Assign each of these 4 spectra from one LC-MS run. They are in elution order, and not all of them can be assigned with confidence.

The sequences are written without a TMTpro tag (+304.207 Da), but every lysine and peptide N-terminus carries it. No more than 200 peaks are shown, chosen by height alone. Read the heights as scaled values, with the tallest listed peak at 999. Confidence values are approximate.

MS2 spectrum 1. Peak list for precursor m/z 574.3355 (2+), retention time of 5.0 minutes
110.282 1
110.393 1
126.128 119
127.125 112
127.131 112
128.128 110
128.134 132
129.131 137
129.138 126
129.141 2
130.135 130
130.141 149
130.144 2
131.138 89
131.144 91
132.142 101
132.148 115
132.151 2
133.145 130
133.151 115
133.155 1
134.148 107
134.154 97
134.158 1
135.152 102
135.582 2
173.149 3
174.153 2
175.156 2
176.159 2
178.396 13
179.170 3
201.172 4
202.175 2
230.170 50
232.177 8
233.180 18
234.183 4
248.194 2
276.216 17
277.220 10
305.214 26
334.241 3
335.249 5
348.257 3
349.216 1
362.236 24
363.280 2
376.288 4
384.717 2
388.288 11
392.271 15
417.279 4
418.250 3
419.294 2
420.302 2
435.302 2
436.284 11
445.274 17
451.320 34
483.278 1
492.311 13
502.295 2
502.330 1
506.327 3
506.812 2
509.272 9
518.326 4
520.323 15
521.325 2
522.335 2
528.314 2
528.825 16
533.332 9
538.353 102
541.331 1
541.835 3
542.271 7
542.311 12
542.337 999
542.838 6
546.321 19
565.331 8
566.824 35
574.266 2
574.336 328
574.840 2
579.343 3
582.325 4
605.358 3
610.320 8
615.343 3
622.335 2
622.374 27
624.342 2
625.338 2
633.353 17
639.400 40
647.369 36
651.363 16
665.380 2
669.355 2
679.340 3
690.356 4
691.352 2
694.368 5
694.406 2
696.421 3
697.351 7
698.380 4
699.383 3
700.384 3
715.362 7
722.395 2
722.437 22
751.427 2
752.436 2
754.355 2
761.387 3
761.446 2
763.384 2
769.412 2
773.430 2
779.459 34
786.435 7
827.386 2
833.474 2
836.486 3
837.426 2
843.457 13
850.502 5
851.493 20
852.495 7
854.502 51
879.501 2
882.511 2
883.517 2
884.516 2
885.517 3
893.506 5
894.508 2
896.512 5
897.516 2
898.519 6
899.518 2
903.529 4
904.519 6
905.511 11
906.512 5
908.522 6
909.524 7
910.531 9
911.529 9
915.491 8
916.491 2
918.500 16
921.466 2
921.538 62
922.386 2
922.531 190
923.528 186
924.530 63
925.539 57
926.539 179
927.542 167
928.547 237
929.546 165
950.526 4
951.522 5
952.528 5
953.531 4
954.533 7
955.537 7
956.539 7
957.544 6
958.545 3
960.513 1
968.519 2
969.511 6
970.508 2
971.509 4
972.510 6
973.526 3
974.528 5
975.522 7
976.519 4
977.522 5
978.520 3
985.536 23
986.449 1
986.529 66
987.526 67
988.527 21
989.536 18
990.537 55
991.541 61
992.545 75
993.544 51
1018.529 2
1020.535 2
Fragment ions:
| m/z | ion |
|---|---|
| 538.35 | y_4 |
| 639.40 | y_5 |
| 696.42 | y_6 |
| 509.27 | b_2 |
| 610.32 | b_3 |
| 836.49 | b_5 |
| 622.37 | y_5-NH3 |
| 445.27 | b_2-CH4SO |
| 546.32 | b_3-CH4SO |
| 955.54 | b_6-H2O |
| 582.33 | a_3 |
| 542.34 | parent-CH4SO 2+ |
| 565.33 | parent-H2O 2+ |
| 574.34 | parent 2+ |
| 305.21 | whole tag |
| 126.13 | reporter ion |
| 127.13 | reporter ion |
| 127.13 | reporter ion |
| 128.13 | reporter ion |
| 128.13 | reporter ion |
| 129.13 | reporter ion |
| 129.14 | reporter ion |
| 129.14 | reporter ion |
| 130.14 | reporter ion |
| 130.14 | reporter ion |
| 130.14 | reporter ion |
| 131.14 | reporter ion |
| 131.14 | reporter ion |
| 132.14 | reporter ion |
| 132.15 | reporter ion |
| 132.15 | reporter ion |
| 133.15 | reporter ion |
| 133.15 | reporter ion |
| 133.16 | reporter ion |
| 134.15 | reporter ion |
| 134.15 | reporter ion |
| 134.16 | reporter ion |
| 135.15 | reporter ion |
| 542.84 | parent-CH4SO 2+ isotope |
| 574.84 | parent 2+ isotope |
| 956.54 | b_6-H2O isotope |
| 957.54 | b_6-H2O 2nd isotope |
| 958.55 | b_6-H2O 3rd isotope |
Plausible peptides:
1. M(ox)GTLLHR [0.85]
Bonds covered: 4 of 6

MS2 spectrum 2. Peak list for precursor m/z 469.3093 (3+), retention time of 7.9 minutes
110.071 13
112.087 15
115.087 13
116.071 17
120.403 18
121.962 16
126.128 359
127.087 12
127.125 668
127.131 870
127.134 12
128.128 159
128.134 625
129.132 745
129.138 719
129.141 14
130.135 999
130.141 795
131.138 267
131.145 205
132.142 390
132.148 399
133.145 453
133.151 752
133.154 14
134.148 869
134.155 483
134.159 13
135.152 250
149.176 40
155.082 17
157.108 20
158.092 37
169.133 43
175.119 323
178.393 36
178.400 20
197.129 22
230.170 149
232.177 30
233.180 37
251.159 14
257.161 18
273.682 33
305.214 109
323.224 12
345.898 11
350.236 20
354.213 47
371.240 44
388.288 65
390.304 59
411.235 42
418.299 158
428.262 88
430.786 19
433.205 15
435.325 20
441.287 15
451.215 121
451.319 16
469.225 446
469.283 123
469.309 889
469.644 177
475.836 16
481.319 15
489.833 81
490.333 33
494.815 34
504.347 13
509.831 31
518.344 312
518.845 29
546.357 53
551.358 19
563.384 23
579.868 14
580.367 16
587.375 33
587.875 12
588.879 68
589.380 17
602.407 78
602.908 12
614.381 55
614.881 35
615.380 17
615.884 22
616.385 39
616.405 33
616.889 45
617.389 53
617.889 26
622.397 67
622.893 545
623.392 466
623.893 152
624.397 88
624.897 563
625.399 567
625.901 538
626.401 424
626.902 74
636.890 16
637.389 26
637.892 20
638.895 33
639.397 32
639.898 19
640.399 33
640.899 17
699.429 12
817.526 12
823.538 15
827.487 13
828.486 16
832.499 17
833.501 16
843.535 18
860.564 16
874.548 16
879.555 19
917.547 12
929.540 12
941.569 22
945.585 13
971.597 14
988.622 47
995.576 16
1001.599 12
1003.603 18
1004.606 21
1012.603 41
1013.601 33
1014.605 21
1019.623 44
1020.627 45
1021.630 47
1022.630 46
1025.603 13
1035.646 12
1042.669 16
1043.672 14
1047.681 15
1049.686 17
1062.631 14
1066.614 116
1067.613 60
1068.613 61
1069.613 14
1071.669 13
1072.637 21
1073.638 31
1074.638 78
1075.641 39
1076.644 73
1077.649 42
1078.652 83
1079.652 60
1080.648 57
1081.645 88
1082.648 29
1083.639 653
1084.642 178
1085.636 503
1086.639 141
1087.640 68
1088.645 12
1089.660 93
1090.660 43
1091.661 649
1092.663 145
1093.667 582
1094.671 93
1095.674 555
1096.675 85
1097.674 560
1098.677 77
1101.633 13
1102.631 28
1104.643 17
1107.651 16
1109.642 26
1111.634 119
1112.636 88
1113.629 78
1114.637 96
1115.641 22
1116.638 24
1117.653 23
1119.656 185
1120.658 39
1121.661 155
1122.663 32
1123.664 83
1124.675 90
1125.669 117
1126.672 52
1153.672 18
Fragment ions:
| m/z | ion |
|---|---|
| 175.12 | y_1 |
| 371.24 | y_3 |
| 428.26 | y_4 |
| 860.56 | y_5 |
| 430.79 | y_5 2+ |
| 988.62 | y_6 |
| 494.82 | y_6 2+ |
| 418.30 | b_1 |
| 546.36 | b_2 |
| 489.83 | b_3 2+ |
| 518.34 | b_4 2+ |
| 616.41 | b_6 2+ |
| 157.11 | y_1-H2O |
| 158.09 | y_1-NH3 |
| 257.16 | y_2-NH3 |
| 354.21 | y_3-NH3 |
| 411.24 | y_4-NH3 |
| 843.54 | y_5-NH3 |
| 971.60 | y_6-NH3 |
| 481.32 | b_3-NH3 2+ |
| 509.83 | b_4-NH3 2+ |
| 390.30 | a_1 |
| 469.31 | parent 3+ |
| 112.09 | immonium R-NH3 |
| 305.21 | whole tag |
| 126.13 | reporter ion |
| 127.13 | reporter ion |
| 127.13 | reporter ion |
| 127.13 | reporter ion |
| 128.13 | reporter ion |
| 128.13 | reporter ion |
| 129.13 | reporter ion |
| 129.14 | reporter ion |
| 129.14 | reporter ion |
| 130.14 | reporter ion |
| 130.14 | reporter ion |
| 131.14 | reporter ion |
| 131.15 | reporter ion |
| 132.14 | reporter ion |
| 132.15 | reporter ion |
| 133.15 | reporter ion |
| 133.15 | reporter ion |
| 133.15 | reporter ion |
| 134.15 | reporter ion |
| 134.16 | reporter ion |
| 134.16 | reporter ion |
| 135.15 | reporter ion |
| 469.64 | parent 3+ isotope |
| 490.33 | b_3 2+ isotope |
| 518.85 | b_4 2+ isotope |
Plausible peptides:
1. IQKGPVR [0.90]
Bonds covered: 5 of 6

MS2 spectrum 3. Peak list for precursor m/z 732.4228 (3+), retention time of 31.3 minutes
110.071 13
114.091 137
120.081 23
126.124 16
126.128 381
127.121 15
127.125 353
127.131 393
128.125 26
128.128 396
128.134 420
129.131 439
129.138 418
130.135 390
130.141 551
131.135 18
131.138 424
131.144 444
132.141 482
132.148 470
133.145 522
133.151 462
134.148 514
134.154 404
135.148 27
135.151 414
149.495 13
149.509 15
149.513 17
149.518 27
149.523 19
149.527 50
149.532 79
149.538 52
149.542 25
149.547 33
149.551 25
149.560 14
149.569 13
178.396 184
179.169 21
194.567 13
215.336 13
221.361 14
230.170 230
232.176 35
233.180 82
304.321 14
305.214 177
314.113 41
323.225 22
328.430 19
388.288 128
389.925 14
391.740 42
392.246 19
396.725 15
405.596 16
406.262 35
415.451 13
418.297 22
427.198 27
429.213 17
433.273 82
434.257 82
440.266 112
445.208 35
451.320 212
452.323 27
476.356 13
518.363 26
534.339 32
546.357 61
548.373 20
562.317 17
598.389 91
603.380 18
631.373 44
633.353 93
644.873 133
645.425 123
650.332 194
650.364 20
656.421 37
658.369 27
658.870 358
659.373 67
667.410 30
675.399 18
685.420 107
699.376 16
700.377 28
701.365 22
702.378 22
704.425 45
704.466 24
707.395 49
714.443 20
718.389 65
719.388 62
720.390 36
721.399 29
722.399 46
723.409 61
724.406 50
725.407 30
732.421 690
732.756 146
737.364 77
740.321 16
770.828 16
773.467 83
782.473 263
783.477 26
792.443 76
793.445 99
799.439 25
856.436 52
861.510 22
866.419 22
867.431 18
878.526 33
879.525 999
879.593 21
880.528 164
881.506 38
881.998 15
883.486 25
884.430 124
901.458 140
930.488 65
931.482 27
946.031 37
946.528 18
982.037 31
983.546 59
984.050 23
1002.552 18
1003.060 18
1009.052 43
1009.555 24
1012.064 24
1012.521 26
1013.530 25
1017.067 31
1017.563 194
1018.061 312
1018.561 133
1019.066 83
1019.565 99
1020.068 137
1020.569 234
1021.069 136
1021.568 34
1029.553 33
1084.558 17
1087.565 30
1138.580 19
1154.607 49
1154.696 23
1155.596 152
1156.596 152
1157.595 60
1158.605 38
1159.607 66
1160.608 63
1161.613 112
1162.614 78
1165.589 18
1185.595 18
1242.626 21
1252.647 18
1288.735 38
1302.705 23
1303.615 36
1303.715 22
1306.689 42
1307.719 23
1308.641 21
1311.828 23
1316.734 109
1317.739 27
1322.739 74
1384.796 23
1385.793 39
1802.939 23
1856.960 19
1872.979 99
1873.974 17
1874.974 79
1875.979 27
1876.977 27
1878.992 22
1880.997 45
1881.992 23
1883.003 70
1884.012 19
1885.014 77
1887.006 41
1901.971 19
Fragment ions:
| m/z | ion |
|---|---|
| 451.32 | y_1 |
| 598.39 | y_2 |
| 685.42 | y_3 |
| 782.47 | y_4 |
| 391.74 | y_4 2+ |
| 879.53 | y_5 |
| 440.27 | y_5 2+ |
| 1311.83 | y_6 |
| 656.42 | y_6 2+ |
| 773.47 | y_8 2+ |
| 881.51 | y_10 2+ |
| 434.26 | b_1 |
| 650.33 | b_3 |
| 737.36 | b_4 |
| 884.43 | b_5 |
| 1316.73 | b_6 |
| 658.87 | b_6 2+ |
| 707.40 | b_7 2+ |
| 799.44 | b_9 2+ |
| 667.41 | y_3-H2O |
| 861.51 | y_5-H2O |
| 866.42 | b_5-H2O |
| 406.26 | a_1 |
| 856.44 | a_5 |
| 1288.74 | a_6 |
| 732.42 | parent 3+ |
| 429.21 | int(PPSF) |
| 714.44 | int(KPPS) |
| 120.08 | immonium F |
| 305.21 | whole tag |
| 126.12 | reporter ion |
| 126.13 | reporter ion |
| 127.12 | reporter ion |
| 127.13 | reporter ion |
| 127.13 | reporter ion |
| 128.13 | reporter ion |
| 128.13 | reporter ion |
| 128.13 | reporter ion |
| 129.13 | reporter ion |
| 129.14 | reporter ion |
| 130.14 | reporter ion |
| 130.14 | reporter ion |
| 131.14 | reporter ion |
| 131.14 | reporter ion |
| 131.14 | reporter ion |
| 132.14 | reporter ion |
| 132.15 | reporter ion |
| 133.15 | reporter ion |
| 133.15 | reporter ion |
| 134.15 | reporter ion |
| 134.15 | reporter ion |
| 135.15 | reporter ion |
| 135.15 | reporter ion |
| 392.25 | y_4 2+ isotope |
| 452.32 | y_1 isotope |
| 659.37 | b_6 2+ isotope |
| 732.76 | parent 3+ isotope |
| 783.48 | y_4 isotope |
| 880.53 | y_5 isotope |
| 1317.74 | b_6 isotope |
Plausible peptides:
1. ETDSFKPPSFK [0.99]
Bonds covered: 9 of 10

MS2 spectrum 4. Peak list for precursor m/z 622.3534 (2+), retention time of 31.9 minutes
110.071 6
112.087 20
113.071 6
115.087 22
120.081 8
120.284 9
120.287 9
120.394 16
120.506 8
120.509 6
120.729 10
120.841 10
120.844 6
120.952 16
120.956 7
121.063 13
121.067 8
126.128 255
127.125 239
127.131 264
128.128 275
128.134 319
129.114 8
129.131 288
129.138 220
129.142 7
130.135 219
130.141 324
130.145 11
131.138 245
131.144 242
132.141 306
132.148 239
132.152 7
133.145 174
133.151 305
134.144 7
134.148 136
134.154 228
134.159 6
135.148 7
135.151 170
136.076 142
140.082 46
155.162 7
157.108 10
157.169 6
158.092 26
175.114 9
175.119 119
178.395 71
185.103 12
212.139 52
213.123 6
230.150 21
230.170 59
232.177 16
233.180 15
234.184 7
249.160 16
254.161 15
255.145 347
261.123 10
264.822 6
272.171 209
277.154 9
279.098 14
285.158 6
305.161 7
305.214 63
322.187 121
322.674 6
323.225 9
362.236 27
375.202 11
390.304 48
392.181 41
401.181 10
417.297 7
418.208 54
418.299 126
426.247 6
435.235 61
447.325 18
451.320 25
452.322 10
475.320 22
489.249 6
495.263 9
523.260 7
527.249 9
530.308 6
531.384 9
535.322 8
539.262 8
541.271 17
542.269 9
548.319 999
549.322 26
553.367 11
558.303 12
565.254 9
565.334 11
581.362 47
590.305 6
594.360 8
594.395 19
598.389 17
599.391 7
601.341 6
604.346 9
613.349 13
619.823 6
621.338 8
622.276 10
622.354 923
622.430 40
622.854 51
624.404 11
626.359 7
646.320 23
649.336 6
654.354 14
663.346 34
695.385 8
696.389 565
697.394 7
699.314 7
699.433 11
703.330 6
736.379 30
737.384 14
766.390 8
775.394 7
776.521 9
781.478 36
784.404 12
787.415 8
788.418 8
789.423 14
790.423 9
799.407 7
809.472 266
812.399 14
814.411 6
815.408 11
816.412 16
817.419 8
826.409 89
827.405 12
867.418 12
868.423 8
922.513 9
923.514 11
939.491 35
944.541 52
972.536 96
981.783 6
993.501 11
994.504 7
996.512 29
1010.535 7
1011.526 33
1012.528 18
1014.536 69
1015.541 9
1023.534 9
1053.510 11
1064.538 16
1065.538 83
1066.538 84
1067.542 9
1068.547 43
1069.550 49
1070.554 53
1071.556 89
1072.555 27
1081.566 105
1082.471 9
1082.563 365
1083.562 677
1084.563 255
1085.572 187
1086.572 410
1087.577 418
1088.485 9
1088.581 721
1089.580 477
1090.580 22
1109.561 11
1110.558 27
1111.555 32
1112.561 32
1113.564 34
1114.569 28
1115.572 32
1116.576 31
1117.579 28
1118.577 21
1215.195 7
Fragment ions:
| m/z | ion |
|---|---|
| 175.12 | y_1 |
| 272.17 | y_2 |
| 435.24 | y_3 |
| 548.32 | y_4 |
| 663.35 | y_5 |
| 826.41 | y_6 |
| 418.30 | b_1 |
| 581.36 | b_2 |
| 696.39 | b_3 |
| 809.47 | b_4 |
| 972.54 | b_5 |
| 157.11 | y_1-H2O |
| 158.09 | y_1-NH3 |
| 254.16 | y_2-H2O |
| 255.15 | y_2-NH3 |
| 418.21 | y_3-NH3 |
| 530.31 | y_4-H2O |
| 646.32 | y_5-NH3 |
| 390.30 | a_1 |
| 553.37 | a_2 |
| 781.48 | a_4 |
| 944.54 | a_5 |
| 613.35 | parent-H2O 2+ |
| 622.35 | parent 2+ |
| 249.16 | int(LY-CO) |
| 261.12 | int(YP) |
| 277.15 | int(LY) |
| 279.10 | int(YD) |
| 392.18 | int(YDL) |
| 112.09 | immonium R-NH3 |
| 129.11 | immonium R |
| 136.08 | immonium Y |
| 305.21 | whole tag |
| 126.13 | reporter ion |
| 127.13 | reporter ion |
| 127.13 | reporter ion |
| 128.13 | reporter ion |
| 128.13 | reporter ion |
| 129.13 | reporter ion |
| 129.14 | reporter ion |
| 129.14 | reporter ion |
| 130.14 | reporter ion |
| 130.14 | reporter ion |
| 130.15 | reporter ion |
| 131.14 | reporter ion |
| 131.14 | reporter ion |
| 132.14 | reporter ion |
| 132.15 | reporter ion |
| 132.15 | reporter ion |
| 133.15 | reporter ion |
| 133.15 | reporter ion |
| 134.14 | reporter ion |
| 134.15 | reporter ion |
| 134.15 | reporter ion |
| 134.16 | reporter ion |
| 135.15 | reporter ion |
| 135.15 | reporter ion |
| 549.32 | y_4 isotope |
| 622.85 | parent 2+ isotope |
| 697.39 | b_3 isotope |
| 827.41 | y_6 isotope |
Plausible peptides:
1. LYDLYPR [0.80]
2. LYDIYPR [0.15]
Mass alone cannot separate the I and L versions.

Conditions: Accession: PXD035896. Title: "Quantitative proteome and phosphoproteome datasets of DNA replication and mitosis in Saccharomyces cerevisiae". Sample species: Saccharomyces cerevisiae. The sample: strain: W303; material: cells; genotype: wild type; medium: YEPD (yeast extract, peptone, glucose); method: TMT isobaric labelling. Digestion: trypsin. The method of fragmentation was HCD.